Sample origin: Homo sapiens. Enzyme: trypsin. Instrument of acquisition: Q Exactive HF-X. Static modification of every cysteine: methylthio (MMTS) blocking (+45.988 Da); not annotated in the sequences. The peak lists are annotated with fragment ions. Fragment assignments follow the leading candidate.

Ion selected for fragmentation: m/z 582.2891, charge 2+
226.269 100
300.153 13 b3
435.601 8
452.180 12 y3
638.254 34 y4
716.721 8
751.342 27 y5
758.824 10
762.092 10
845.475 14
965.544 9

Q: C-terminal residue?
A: Residue: arginine (R).

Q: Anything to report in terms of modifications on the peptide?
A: No modification to report.

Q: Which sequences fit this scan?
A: EGLLLWCQR
Probability: 0.99

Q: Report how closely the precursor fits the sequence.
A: Theoretical m/z = 582.2886, thus error = +0.8 ppm.